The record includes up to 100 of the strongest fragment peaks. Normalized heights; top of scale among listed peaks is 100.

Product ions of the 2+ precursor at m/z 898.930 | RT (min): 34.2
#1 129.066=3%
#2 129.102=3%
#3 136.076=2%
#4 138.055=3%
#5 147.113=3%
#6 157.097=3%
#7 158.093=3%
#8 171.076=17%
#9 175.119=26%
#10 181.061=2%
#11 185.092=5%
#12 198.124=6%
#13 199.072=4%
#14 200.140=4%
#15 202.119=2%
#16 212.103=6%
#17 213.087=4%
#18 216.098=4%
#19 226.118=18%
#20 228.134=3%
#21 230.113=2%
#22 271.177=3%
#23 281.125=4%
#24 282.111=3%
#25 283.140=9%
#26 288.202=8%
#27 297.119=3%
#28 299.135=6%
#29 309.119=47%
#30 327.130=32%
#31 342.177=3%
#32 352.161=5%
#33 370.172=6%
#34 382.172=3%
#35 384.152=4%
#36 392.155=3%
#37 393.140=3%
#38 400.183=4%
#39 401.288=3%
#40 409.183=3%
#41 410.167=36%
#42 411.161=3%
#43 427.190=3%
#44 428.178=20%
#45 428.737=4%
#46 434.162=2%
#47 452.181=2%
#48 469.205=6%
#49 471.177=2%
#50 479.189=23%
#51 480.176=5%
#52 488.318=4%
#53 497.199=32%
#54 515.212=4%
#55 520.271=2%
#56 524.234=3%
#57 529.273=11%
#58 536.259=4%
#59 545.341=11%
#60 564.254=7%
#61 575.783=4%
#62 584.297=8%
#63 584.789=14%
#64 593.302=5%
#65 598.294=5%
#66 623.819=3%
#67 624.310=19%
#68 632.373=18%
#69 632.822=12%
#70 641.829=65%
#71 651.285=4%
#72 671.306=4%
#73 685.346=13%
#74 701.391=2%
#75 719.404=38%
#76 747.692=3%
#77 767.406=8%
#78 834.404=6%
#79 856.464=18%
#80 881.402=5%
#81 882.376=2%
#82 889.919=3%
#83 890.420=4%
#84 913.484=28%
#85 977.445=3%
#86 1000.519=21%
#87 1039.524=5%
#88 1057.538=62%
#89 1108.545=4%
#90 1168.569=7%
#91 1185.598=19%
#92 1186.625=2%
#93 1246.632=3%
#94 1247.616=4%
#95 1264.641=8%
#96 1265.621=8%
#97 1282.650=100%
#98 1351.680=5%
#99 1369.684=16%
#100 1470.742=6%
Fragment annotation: 157.097 = SP-CO internal, 158.093 = y1-NH3, 171.076 = a2, 175.119 = y1, 181.061 = b2-H2O, 185.092 = SP internal, 198.124 = PQ-CO internal, 199.072 = b2, 202.119 = QT-CO internal, 212.103 = QT-H2O internal, 216.098 = SQ internal, 226.118 = PQ internal, 230.113 = QT internal, 271.177 = y2-NH3, 283.140 = PQG internal, 288.202 = y2, 299.135 = a3, 309.119 = b3-H2O, 327.130 = b3, 370.172 = SPQG internal, 400.183 = a4, 401.288 = y3, 410.167 = b4-H2O, 428.178 = b4, 488.318 = y4, 497.199 = b5-H2O, 515.212 = b5, 520.271 = y11-H2O^2+, 529.273 = y11^2+, 545.341 = y5, 564.254 = PQGSGH internal, 584.297 = y12-H2O^2+, 584.789 = y12-NH3^2+, 593.302 = y12^2+, 632.373 = y6, 632.822 = y13-H2O^2+, 641.829 = y13^2+, 685.346 = y14^2+, 701.391 = y7-H2O, 719.404 = y7, 834.404 = y17-H2O^2+, 856.464 = y8, 889.919 = p-H2O^2+, 890.420 = p-NH3^2+, 913.484 = y9, 1000.519 = y10, 1039.524 = y11-H2O, 1057.538 = y11, 1168.569 = y12-NH3, 1185.598 = y12, 1264.641 = y13-H2O, 1265.621 = y13-NH3, 1282.650 = y13, 1351.680 = y14-H2O, 1369.684 = y14, 1470.742 = y15
Ranked matches:
1. [-17.0265]-QSQTSPQGSGHSSGSILR 99%
Modified residues: cyclisation to pyroglutamate on the N-terminus
Molecular formula: C72H117N25O29
Calculated mass: 1795.8449 Da
Intensity explained: 82%
Cleavages seen: 16 of 17
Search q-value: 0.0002
Source protein: Chemotaxis protein CheA (cheA, F7IW68)
Location: 326-343
Species: Treponema denticola
Order taken from the database: Q1-S2

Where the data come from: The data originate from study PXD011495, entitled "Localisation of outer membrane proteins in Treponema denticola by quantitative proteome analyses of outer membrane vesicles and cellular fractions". The specimen is from Treponema denticola ATCC 35405. Sample conditions: strain: ATCC 35405. Cleavage enzyme: trypsin. The data come from Q Exactive.